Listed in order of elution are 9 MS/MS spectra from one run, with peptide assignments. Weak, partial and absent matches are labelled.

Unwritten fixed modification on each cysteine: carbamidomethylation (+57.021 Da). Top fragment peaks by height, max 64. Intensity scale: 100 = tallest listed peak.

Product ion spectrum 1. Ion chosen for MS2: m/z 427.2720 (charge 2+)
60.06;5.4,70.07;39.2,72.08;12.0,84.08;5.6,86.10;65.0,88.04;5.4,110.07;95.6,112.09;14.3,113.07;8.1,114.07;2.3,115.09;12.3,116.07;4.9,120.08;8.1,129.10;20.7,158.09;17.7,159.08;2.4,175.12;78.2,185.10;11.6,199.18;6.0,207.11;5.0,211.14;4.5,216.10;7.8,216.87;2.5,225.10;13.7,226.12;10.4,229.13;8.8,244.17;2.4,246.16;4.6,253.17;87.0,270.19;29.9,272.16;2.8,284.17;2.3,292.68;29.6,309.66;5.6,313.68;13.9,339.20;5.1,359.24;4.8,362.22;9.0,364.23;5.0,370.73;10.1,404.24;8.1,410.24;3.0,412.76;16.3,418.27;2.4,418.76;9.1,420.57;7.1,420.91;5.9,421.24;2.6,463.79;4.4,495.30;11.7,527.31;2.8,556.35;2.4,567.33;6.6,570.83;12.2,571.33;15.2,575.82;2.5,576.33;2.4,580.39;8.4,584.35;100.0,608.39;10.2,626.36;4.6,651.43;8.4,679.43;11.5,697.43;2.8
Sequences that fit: {"IRPQIAR": "likely", "LRPQLAR": "unlikely"}
Mass alone cannot separate the I and L versions.
Matched peaks for the leading candidate: y5 = 584.35 | b2-NH3 = 253.17 | y1 = 175.12 | imm(L/I) = 86.10 | imm(P) = 70.07 | b2 = 270.19 | y5 2+ = 292.68 | y1-NH3 = 158.09 | imm(R-NH3) = 112.09 | b4 = 495.30 | b6 = 679.43 | PQ internal = 226.12 | b5 = 608.39 | y6 2+ = 370.73 | parent-NH3 2+ = 418.76 | y6-NH3 2+ = 362.22 | y2-NH3 = 229.13 | a5 = 580.39 | a6 = 651.43 | y5-NH3 = 567.33 | PQI internal = 339.20 | y3 = 359.24 | y2 = 246.16 | PQIA internal = 410.24 | parent-H2O 2+ = 418.27 | y5-NH3 2+ = 284.17

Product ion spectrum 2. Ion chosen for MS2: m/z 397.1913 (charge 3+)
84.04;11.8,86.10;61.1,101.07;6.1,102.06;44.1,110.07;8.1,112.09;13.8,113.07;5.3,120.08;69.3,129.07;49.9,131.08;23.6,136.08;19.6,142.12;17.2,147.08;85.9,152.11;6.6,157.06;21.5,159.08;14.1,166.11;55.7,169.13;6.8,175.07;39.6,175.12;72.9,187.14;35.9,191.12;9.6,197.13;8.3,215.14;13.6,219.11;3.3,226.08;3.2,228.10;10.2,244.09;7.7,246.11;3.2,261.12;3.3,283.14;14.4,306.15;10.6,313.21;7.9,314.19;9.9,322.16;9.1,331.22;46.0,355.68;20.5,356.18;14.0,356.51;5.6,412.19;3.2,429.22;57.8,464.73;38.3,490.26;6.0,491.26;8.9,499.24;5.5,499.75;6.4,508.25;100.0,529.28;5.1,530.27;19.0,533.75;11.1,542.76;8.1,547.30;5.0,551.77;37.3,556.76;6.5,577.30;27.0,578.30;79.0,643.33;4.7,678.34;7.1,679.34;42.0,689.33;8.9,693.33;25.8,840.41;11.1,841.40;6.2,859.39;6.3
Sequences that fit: {"SSSAFYTDRR": "confident"}
Matched peaks: y8 2+ = 508.25 | a2 = 147.08 | y1 = 175.12 | imm(F) = 120.08 | y6 2+ = 429.22 | y2 2+ = 166.11 | y2 = 331.22 | b2 = 175.07 | y7 2+ = 464.73 | y9 2+ = 551.77 | y5-NH3 = 693.33 | SA-CO internal = 131.08 | b2-H2O = 157.06 | y5 2+ = 355.68 | imm(Y) = 136.08 | y4-NH3 = 530.27 | SA internal = 159.08 | imm(R-NH3) = 112.09 | y6-NH3 = 840.41 | SAF internal = 306.15 | SSA-H2O internal = 228.10 | y2-NH3 = 314.19 | AF-CO internal = 191.12 | y9-H2O 2+ = 542.76 | y2-H2O = 313.21 | b3-H2O = 244.09 | y8-H2O 2+ iso1 = 499.75 | y8-H2O 2+ = 499.24 | y4-H2O = 529.28 | y4 = 547.30 | AF internal = 219.11 | SSA internal = 246.11

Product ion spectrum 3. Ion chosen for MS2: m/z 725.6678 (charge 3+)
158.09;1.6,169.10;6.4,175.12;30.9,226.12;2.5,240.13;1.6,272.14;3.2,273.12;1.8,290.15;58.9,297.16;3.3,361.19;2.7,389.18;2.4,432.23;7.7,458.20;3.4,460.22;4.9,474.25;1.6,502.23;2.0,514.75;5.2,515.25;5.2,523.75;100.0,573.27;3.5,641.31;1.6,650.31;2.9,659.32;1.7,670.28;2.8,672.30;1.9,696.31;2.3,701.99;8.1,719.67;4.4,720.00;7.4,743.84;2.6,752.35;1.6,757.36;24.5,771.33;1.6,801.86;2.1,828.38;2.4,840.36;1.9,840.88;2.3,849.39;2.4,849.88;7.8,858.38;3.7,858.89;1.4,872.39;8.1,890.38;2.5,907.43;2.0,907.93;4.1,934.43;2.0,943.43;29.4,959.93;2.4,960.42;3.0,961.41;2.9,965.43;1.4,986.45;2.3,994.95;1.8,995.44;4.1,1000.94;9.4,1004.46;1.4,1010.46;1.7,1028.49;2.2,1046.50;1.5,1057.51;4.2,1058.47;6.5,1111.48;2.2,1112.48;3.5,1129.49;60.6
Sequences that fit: {"APAGYPDADRDPYGRAPDDR": "confident"}
Matched peaks: y9 2+ = 523.75 | b11 = 1129.49 | y2 = 290.15 | y1 = 175.12 | b18 2+ = 943.43 | b19 2+ = 1000.94 | y19 3+ = 701.99 | y15-NH3 2+ = 849.88 | a5 = 432.23 | parent-NH3 3+ = 720.00 | b2 = 169.10 | y9-H2O 2+ iso1 = 515.25 | y9-H2O 2+ = 514.75 | b5 = 460.22 | parent-H2O 3+ = 719.67 | y18-NH3 2+ = 995.44 | y5 = 573.27 | DADR internal = 458.20 | b4 = 297.16 | y2-H2O = 272.14 | y11-H2O 2+ = 650.31 | PDADRD internal = 670.28 | y13-NH3 2+ = 743.84 | PAG internal = 226.12 | b16-H2O 2+ = 828.38 | y17-NH3 2+ = 959.93 | PAGY internal = 389.18 | y15-H2O 2+ = 849.39 | b11-H2O = 1111.48 | y9-H2O = 1028.49 | b15 2+ = 801.86 | b18-H2O 2+ = 934.43 | y4 = 502.23 | b7 = 672.30 | y2-NH3 = 273.12 | y18-H2O 2+ = 994.95 | y11 2+ = 659.32 | y1-NH3 = 158.09 | b3 = 240.13 | PYGR internal = 474.25 | y13 2+ = 752.35 | y9 = 1046.50

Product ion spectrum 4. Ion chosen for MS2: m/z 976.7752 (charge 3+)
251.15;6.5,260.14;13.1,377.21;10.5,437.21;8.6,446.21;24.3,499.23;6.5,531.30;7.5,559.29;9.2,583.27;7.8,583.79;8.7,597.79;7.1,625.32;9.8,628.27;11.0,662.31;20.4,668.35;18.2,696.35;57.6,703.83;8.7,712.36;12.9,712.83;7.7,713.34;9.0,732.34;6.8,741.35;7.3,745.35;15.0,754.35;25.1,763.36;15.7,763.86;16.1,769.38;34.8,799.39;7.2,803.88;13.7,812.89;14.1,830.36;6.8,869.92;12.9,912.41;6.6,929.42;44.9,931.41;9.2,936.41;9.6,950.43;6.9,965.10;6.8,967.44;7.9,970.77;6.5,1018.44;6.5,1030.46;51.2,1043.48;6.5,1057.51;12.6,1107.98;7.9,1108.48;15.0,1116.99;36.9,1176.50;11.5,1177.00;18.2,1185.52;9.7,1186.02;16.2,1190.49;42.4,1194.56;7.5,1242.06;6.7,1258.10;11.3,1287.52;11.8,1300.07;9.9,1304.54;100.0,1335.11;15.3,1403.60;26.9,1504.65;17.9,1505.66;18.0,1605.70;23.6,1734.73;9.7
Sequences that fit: {"MKADIHPTYHETTVNCTCGSTFTTR": "confident"}
Matched peaks: y11 = 1304.54 | b6 = 696.35 | y9 = 1030.46 | y8 = 929.42 | y10 = 1190.49 | y19 2+ = 1116.99 | y7 = 769.38 | y12 = 1403.60 | b13-H2O 2+ = 754.35 | b4 = 446.21 | y14 = 1605.70 | b11 2+ = 662.31 | y20-NH3 2+ = 1177.00 | a6 = 668.35 | y13 iso1 = 1505.66 | y13 = 1504.65 | y20 2+ iso1 = 1186.02 | b13 2+ iso1 = 763.86 | b13 2+ = 763.36 | y23 2+ = 1335.11 | y19-NH3 2+ = 1108.48 | b14 2+ = 812.89 | b14-H2O 2+ = 803.88 | b2 = 260.14 | b15 2+ = 869.92 | y6 = 712.36 | b9 = 1057.51 | y11-NH3 = 1287.52 | y20-H2O 2+ = 1176.50 | PTYHE internal = 628.27 | y3 = 377.21 | y5 = 625.32 | y20 2+ = 1185.52 | y15 = 1734.73 | y16 2+ = 936.41 | b5 = 559.29 | b12-H2O 2+ = 703.83 | ADIH internal = 437.21 | y19-H2O 2+ = 1107.98 | b12 2+ = 712.83 | b10 = 1194.56 | a5 = 531.30 | b10 2+ = 597.79 | y21 2+ = 1242.06 | IH internal = 251.15 | HPTY internal = 499.23 | parent-H2O 3+ = 970.77

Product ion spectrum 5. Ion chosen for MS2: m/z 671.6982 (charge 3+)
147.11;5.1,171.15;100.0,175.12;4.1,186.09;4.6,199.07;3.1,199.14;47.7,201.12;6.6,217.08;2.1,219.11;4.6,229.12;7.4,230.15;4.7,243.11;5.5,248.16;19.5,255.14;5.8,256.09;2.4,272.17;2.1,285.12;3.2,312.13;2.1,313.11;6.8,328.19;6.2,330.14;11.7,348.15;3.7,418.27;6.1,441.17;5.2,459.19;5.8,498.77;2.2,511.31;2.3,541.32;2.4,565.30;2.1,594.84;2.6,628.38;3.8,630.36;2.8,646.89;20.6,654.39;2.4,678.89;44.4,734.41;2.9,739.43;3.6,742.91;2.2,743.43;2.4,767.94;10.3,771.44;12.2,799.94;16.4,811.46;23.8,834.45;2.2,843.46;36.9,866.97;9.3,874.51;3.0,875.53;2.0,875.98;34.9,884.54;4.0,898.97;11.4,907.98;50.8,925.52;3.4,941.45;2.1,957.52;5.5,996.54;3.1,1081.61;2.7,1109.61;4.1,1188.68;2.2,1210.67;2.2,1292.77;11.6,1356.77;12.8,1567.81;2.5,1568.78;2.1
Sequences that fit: {"VVESGGQPASARPVLM(ox)GITK": "confident"}
Matched peaks: a2 = 171.15 | y18 2+ = 907.98 | b2 = 199.14 | y13 2+ = 678.89 | y17 2+ = 843.46 | y18-CH4SO 2+ = 875.98 | y17-CH4SO 2+ = 811.46 | y13-CH4SO 2+ = 646.89 | y2 = 248.16 | y16 2+ = 799.94 | y13 = 1356.77 | SGGQ internal = 330.14 | y13-CH4SO = 1292.77 | y18-H2O 2+ = 898.97 | y16-CH4SO 2+ = 767.94 | VE internal = 229.12 | y4-NH3 2+ = 201.12 | b3 = 328.19 | y4 = 418.27 | GGQ internal = 243.11 | y19 2+ = 957.52 | y1 = 147.11 | y2-H2O = 230.15 | GQ internal = 186.09 | y19-CH4SO 2+ = 925.52 | ES-H2O internal = 199.07 | y8 = 874.51 | y12 2+ = 630.36 | y11 2+ = 594.84 | y17-H2O 2+ = 834.45 | y11 = 1188.68 | ES internal = 217.08 | y5 = 565.30

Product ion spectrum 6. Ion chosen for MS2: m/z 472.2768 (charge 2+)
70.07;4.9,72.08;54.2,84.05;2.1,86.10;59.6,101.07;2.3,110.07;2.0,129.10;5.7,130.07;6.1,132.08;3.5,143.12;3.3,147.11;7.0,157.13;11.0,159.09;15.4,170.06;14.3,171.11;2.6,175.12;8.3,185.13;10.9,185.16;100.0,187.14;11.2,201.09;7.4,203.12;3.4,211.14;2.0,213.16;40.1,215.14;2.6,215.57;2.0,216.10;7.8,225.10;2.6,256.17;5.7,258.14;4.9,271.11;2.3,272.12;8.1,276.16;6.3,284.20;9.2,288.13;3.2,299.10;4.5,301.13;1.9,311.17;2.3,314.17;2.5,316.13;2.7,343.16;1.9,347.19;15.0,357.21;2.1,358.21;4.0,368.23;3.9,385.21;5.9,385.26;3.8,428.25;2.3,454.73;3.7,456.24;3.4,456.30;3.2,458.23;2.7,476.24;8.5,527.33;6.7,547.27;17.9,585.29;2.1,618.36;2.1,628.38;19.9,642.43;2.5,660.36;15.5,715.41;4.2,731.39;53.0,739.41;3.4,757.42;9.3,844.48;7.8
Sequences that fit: {"VLALAEAEK": "confident"}
Matched peaks: a2 = 185.16 | imm(L/I) = 86.10 | imm(V) = 72.08 | y7 = 731.39 | b2 = 213.16 | y5 = 547.27 | y6 = 660.36 | y3 = 347.19 | LA-CO internal = 157.13 | LA internal = 185.13 | b3 = 284.20 | y4 = 476.24 | AEA internal = 272.12 | y8 = 844.48 | AE internal = 201.09 | y1 = 147.11 | y2 = 276.16 | ALAE internal = 385.21 | ALA internal = 256.17 | y1-H2O = 129.10 | y2-H2O = 258.14 | y4-H2O = 458.23 | LAE internal = 314.17 | imm(E-H2O) = 84.05

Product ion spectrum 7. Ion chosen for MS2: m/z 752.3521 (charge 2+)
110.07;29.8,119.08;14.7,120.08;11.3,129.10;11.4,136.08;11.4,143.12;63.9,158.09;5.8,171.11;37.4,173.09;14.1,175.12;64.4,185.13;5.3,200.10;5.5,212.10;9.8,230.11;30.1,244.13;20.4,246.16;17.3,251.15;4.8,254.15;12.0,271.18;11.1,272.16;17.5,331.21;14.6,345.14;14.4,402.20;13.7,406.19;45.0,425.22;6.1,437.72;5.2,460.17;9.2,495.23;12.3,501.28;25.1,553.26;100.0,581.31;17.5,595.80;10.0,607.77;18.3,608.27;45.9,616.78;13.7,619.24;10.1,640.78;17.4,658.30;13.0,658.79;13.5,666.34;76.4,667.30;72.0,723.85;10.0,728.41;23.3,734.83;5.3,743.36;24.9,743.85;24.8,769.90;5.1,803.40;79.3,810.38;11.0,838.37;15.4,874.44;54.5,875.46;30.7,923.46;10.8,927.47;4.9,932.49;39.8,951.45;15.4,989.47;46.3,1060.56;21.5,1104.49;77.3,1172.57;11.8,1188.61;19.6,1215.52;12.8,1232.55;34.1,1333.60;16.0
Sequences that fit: {"GLTQDDAHLFCAR": "confident"}
Matched peaks: y4 = 553.26 | y6 = 803.40 | y9 = 1104.49 | y5 = 666.34 | y11 2+ = 667.30 | y1 = 175.12 | a2 = 143.12 | y7 = 874.44 | y8 = 989.47 | y10-NH3 2+ = 608.27 | y3 = 406.19 | b2 = 171.11 | y10 = 1232.55 | TQ internal = 230.11 | imm(H) = 110.07 | parent-H2O 2+ = 743.36 | parent-NH3 2+ = 743.85 | y10-H2O 2+ = 607.77 | b3 = 272.16 | y2 = 246.16 | y11 = 1333.60 | b9 = 951.45 | b8 = 838.37 | TQD internal = 345.14 | y6 2+ = 402.20 | y10 2+ = 616.78 | y11-NH3 2+ = 658.79 | y11-H2O 2+ = 658.30 | y10-NH3 = 1215.52 | y8 2+ = 495.23 | b3-H2O = 254.15 | imm(F) = 120.08 | a8 = 810.38 | a9 = 923.46 | y12 2+ = 723.85 | TQ-H2O internal = 212.10 | TQDD internal = 460.17 | y1-NH3 = 158.09 | y7 2+ = 437.72 | HL internal = 251.15

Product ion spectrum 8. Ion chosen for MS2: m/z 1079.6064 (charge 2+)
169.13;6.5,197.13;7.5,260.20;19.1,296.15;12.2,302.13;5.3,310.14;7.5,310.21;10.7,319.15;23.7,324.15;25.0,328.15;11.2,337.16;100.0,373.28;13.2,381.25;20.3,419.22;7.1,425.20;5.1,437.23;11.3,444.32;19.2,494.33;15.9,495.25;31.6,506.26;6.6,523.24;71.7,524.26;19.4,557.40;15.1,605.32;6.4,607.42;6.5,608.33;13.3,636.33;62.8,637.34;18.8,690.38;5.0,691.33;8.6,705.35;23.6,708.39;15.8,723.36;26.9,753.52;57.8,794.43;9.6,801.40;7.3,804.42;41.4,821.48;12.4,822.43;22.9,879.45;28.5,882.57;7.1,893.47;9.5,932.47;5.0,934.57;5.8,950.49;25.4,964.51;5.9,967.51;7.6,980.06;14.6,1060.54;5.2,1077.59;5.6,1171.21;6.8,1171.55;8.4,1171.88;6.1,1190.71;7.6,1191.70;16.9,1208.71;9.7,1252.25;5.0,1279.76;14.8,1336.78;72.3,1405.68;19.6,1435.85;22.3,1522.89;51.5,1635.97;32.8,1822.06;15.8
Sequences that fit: {"AQHWLSVGAQPTEPVLAILK": "confident"}
Matched peaks: b3 = 337.16 | y13 = 1336.78 | b4 = 523.24 | b5 = 636.33 | y7 = 753.52 | y15 = 1522.89 | b7-H2O = 804.42 | y16 = 1635.97 | a4 = 495.25 | b8 = 879.45 | b6 = 723.36 | b9 = 950.49 | HW internal = 324.15 | b3-H2O = 319.15 | b6-H2O = 705.35 | b7 = 822.43 | y14 = 1435.85 | PVLA internal = 381.25 | b13 = 1405.68 | HWLS internal = 524.26 | y4 = 444.32 | y2 = 260.20 | y11-NH3 = 1191.70 | PVLAI internal = 494.33 | y17 = 1822.06 | y5 = 557.40 | y12 = 1279.76 | y18 2+ = 980.06 | a5 = 608.33 | y3 = 373.28 | HW-CO internal = 296.15 | HWL internal = 437.23 | PTE internal = 328.15 | PVL internal = 310.21 | a7 = 794.43 | b17 2+ = 893.47 | y11-H2O = 1190.71 | PV internal = 197.13 | PTE-H2O internal = 310.14 | b15 2+ = 801.40 | y8 = 882.57 | PVLAIL internal = 607.42 | PV-CO internal = 169.13 | b10-H2O = 1060.54 | PTEP internal = 425.20 | b9-H2O = 932.47

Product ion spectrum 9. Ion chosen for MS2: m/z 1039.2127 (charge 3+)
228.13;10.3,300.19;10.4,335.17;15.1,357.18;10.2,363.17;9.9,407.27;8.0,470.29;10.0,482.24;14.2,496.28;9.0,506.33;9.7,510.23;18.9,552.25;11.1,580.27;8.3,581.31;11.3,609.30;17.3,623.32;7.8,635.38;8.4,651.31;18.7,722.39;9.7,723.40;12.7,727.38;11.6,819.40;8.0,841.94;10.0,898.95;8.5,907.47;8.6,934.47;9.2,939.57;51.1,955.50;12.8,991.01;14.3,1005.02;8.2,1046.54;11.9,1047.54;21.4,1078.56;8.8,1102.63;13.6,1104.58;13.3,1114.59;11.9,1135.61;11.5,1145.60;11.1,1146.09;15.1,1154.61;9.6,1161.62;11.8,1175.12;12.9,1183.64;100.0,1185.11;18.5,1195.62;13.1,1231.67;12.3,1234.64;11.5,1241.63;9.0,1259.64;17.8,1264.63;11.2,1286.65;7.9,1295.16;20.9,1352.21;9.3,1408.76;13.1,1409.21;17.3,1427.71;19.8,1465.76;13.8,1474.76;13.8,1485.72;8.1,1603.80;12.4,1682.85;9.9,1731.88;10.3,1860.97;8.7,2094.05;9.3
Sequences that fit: {"AGAYFVLNAGGLSVLGHEHEAPVVEALNLPA": "probable"}
Matched peaks: b21 2+ = 1047.54 | b26 2+ = 1295.16 | b5 = 510.23 | b25 2+ = 1259.64 | b6 = 609.30 | a4 = 335.17 | a5 = 482.24 | a6 = 581.31 | b23 2+ = 1145.60 | y3 = 300.19 | GGL internal = 228.13 | y16 2+ = 841.94 | b4 = 363.17 | y16 = 1682.85 | b7 = 722.39 | b21 = 2094.05 | PVVEA internal = 496.28 | b9 = 907.47 | b8-NH3 = 819.40 | b26-NH3 2+ = 1286.65

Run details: This one is from Frankia alni ACN14a. Enzyme: trypsin. Data were collected on Q Exactive.